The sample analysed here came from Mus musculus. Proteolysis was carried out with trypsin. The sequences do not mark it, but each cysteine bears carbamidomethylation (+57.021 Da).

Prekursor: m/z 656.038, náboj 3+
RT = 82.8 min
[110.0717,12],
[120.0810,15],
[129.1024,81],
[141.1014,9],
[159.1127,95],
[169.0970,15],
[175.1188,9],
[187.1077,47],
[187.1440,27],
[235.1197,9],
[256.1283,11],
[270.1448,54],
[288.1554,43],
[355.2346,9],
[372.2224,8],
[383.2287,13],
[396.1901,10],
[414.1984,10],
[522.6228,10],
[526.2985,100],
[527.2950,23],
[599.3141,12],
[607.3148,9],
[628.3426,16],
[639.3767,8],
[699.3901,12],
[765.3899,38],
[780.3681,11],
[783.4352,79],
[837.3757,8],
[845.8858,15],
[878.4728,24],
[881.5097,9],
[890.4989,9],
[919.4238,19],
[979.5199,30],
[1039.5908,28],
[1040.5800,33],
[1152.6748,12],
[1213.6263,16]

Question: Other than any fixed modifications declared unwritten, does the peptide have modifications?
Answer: None.

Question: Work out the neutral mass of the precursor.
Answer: Result 1965.092 Da; calc: (m/z − 1.00728) × 3.

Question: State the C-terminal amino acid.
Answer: K, that is, lysine.

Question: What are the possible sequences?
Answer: SVTLPASSALSANKIPGPQK
Posterior probability: 99%

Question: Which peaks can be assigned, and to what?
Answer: {"129.1024": "y1-H2O", "159.1127": "a2", "169.0970": "b2-H2O", "187.1077": "b2", "256.1283": "int PAS", "270.1448": "b3-H2O", "288.1554": "b3", "372.2224": "y3", "383.2287": "b4-H2O", "414.1984": "int PASSA", "526.2985": "y5", "639.3767": "y6", "699.3901": "y14++", "783.4352": "y16++", "881.5097": "y8", "890.4989": "y18++", "1039.5908": "y10", "1152.6748": "y11"}
Likely co-fragmented peptide: KFMADCPHTIGVEFGTR, charge 3, m/z 655.98; its peaks: y1 175.1188, y7 765.3899, y8 878.4728, y9 979.5199, y11 1213.6263